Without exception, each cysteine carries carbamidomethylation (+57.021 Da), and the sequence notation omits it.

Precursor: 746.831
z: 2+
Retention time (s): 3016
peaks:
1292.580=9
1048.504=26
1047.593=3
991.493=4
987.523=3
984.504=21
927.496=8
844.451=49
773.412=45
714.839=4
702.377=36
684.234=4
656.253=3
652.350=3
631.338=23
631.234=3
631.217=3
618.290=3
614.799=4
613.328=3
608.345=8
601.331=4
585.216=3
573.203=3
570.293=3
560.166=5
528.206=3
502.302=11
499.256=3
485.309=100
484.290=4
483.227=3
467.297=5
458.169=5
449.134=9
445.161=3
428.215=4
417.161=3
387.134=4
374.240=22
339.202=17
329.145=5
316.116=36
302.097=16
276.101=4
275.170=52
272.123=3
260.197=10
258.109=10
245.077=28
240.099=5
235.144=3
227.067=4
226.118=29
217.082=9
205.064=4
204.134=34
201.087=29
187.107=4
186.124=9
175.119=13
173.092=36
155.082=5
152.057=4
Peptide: AEDEGM[+15.9949]AAAEQVAGK
Match probability: 99%
Modified residues: oxidation on M6
Chemical formula: C59H97N17O26S
Intensity explained: 68%
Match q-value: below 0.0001
Organism: Ruegeria pomeroyi
Precursor neutral mass: 1491.647 Da
Order not fixed by the main ion series: A1-E2, G14-K15
Annotated peaks: a2+ 173.092, y2-H2O+ 186.124, y2-NH3+ 187.107, b2+ 201.087, y2+ 204.134, internal GM[+15.9949] 205.064, internal ED-CO 217.082, internal ED-H2O 227.067, internal EQ-H2O 240.099, internal ED 245.077, internal EQ 258.109, internal AAE 272.123, y3+ 275.170, internal GM[+15.9949]A 276.101, internal DEG 302.097, b3+ 316.116, internal AEQ 329.145, y4+ 374.240, a4+ 417.161, internal AEQV 428.215, b4+ 445.161, internal DEGM[+15.9949] 449.134, y5+ 502.302, b6-CH4SO+ 585.216, y6-H2O+ 613.328, y6+ 631.338, b7-CH4SO+ 656.253, y7+ 702.377, y8+ 773.412, y9+ 844.451, y11-CH4SO+ 984.504, y10+ 991.493, y11+ 1048.504, y13+ 1292.580

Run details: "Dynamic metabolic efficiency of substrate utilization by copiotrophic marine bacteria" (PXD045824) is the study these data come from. The study's record names Alteromonas macleodii and Ruegeria pomeroyi DSS-3. Recorded for this sample: strain: DSS-3; material: cells; medium: acetate. Enzyme used for proteolysis: trypsin. The instrument was Orbitrap Fusion.